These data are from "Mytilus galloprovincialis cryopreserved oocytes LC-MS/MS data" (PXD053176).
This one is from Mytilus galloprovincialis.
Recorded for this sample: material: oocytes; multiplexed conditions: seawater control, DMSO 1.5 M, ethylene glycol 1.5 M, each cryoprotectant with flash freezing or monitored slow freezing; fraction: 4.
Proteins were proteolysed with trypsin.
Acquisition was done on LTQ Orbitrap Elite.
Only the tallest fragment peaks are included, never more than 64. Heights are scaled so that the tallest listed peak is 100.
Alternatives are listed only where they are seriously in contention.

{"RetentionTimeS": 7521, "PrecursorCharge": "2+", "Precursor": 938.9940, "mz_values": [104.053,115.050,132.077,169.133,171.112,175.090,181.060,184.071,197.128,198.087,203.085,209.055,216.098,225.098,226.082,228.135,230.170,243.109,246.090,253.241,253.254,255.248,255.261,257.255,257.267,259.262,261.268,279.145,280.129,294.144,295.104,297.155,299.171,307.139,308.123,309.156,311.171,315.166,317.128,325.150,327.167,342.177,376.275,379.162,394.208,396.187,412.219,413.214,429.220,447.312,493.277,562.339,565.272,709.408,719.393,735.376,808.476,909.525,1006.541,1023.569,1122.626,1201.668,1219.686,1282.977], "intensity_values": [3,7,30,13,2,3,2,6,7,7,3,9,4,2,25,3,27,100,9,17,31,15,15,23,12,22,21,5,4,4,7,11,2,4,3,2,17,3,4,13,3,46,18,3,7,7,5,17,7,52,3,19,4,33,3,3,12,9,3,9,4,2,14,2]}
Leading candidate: NQVAMNPVNTVFDAK[+229.1629]
Probability correct: 0.99
Theoretical neutral mass: 1875.9716 Da
Cleavages seen: 12 of 14
Order not shown by the fragments: N1-Q2, M5-N6
Identified fragments: 376.275 y1, 447.312 y2, 562.339 y3, 709.408 y4, 808.476 y5, 909.525 y6, 1023.569 y7, 1122.626 y8, 1219.686 y9, 243.109 b2, 342.177 b3, 413.214 b4, 1006.541 y7-17, 1201.668 y9-18, 225.098 b2-18, 226.082 b2-17, 325.150 b3-17, 396.187 b4-17, 169.133 PV-28 internal, 171.112 VA internal, 175.090 AM-28 internal, 197.128 PV internal, 198.087 NT-18 internal, 203.085 AM internal, 216.098 NT internal, 228.135 QV internal, 246.090 MN internal, 297.155 VNT-18 internal, 299.171 QVA internal, 311.171 NPV internal, 315.166 VNT internal, 317.128 AMN internal, 412.219 PVNT internal, 104.053 imm. M, 230.170 whole tag